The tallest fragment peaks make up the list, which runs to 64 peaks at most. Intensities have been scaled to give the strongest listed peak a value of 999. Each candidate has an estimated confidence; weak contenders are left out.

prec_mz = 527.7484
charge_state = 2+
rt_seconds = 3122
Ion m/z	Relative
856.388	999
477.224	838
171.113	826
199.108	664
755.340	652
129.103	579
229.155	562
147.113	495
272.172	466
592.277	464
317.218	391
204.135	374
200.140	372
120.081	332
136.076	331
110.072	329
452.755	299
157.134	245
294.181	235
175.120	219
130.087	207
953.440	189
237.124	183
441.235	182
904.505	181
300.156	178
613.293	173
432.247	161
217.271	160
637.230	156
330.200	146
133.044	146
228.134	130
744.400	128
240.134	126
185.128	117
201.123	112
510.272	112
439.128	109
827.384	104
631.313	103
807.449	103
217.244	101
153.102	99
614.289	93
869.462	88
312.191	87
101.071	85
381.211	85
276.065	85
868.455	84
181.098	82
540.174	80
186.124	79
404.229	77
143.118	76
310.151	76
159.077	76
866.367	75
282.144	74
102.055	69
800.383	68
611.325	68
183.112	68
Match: TPTYC(cam)DLGK, probability 99%
Calculated mass: 1053.4801 Da
Precursor error: +2.0 ppm
Intensity explained: 56%
Bonds covered: 8 of 8
Protein: Non-selective voltage-gated ion channel VDAC3 (VDAC3, Q9Y277)
Location: 4-12
Protein's organism: Homo sapiens
Measured neutral mass: 1053.482 Da
Peptide ends: one end was not made by the enzyme
What each peak is:
y1 147.11
y2 204.14
y3 317.22
y4 432.25
y5 592.28
y6 755.34
y7 856.39
y8 953.44
y8(2+) 477.22
b2 199.11
b3 300.16
y1-18 129.10
y1-17 130.09
y2-18 186.12
b2-18 181.10
b3-18 282.14
a2 171.11
int. C(cam)D 276.07
int. YC(cam)D 439.13
int. TYC(cam)D 540.17
int. PTYC(cam)D 637.23
C(cam) immonium 133.04
Y immonium 136.08

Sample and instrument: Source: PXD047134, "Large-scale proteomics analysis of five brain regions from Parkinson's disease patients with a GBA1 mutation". The material is from Homo sapiens. Digestion: trypsin. MS instrument: Q Exactive HF | fragmentation: HCD.